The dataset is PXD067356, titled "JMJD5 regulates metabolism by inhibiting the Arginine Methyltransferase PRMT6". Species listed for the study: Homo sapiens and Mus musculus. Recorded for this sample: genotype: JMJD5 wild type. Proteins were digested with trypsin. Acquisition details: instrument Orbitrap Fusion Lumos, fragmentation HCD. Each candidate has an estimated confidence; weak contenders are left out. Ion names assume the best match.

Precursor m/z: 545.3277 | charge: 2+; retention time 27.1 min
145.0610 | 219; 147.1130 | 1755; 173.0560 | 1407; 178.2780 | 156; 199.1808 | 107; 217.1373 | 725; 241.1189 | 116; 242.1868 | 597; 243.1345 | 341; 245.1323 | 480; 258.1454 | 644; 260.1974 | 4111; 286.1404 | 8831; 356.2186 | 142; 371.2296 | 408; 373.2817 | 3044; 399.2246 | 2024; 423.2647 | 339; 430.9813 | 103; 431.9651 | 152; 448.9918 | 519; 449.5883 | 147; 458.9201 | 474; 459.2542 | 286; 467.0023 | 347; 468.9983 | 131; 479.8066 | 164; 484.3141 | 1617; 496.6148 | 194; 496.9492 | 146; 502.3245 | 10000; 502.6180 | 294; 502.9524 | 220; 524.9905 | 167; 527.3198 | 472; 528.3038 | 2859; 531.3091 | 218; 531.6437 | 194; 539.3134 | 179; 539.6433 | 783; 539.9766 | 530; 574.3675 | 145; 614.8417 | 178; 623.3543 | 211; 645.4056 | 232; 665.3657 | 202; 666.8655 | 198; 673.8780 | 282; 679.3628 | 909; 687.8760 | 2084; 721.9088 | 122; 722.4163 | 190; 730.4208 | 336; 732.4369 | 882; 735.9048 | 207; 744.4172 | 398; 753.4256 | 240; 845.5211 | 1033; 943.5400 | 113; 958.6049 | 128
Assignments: y1+ +K 147.11; y2+ +I 260.20; y5+ +GRT 574.37; y6+ +A 645.41; y7+ +S 732.44; y8+ +L 845.52; y8++ 423.26; y9+ +L 958.60; y9++ 479.81; b2+ +ML 245.13; b9+ 943.54; y2-H2O+ 242.19; a2+ 217.14
Peptide matches: {"MLLSAGRTIK": 0.99}
Modified residues: none
Theoretical neutral mass: 1088.6376 Da
Precursor error: +3.0 ppm
Intensity explained: 20%
Bond coverage: 7 of 9
Neutral mass: 1088.641 Da
Stretches of unproven order: G6-T8